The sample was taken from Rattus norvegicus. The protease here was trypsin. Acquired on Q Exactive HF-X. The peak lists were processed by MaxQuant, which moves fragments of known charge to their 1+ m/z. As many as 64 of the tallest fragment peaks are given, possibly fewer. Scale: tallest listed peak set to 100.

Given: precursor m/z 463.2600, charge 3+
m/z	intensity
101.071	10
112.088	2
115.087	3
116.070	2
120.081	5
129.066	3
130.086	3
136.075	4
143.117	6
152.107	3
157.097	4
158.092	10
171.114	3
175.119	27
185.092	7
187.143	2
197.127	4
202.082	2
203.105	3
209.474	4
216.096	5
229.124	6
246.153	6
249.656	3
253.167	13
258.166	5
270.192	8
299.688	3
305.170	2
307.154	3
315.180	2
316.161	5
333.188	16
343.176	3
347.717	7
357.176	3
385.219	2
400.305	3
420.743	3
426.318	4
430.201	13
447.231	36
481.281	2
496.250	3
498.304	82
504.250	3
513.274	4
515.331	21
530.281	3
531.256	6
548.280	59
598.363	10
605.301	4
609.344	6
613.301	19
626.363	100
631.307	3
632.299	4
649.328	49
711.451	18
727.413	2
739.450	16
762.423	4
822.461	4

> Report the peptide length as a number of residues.
Length: 12 residues.

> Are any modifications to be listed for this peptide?
No reportable modification.

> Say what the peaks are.
* 175.12 = y1 +R
* 333.19 = y3 +SA
* 447.23 = y4 +N
* 548.28 = y5 +T
* 649.33 = y6 +T
* 270.19 = b2 +LR
* 498.30 = b4 +LD
* 249.66 = b4²⁺
* 626.36 = b5 +Q
* 739.45 = b6 +L
* 158.09 = y1-NH3
* 315.18 = y3-H2O
* 316.16 = y3-NH3
* 430.20 = y4-NH3
* 531.26 = y5-NH3
* 632.30 = y6-NH3
* 253.17 = b2-NH3
* 481.28 = b4-NH3
* 305.17 = b5-NH3²⁺
* 711.45 = a6
* 185.09 = int(TT-H2O)
* 202.08 = int(NS)
* 203.11 = int(TT)
* 216.10 = int(TN)
* 357.18 = int(LDQ)
* 385.22 = int(RLD)
* 101.07 = imm Q
* 112.09 = imm R-NH3

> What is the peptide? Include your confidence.
LRLDQLTTNSAR (99%)

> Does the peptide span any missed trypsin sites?
Uncut after R2; total 1.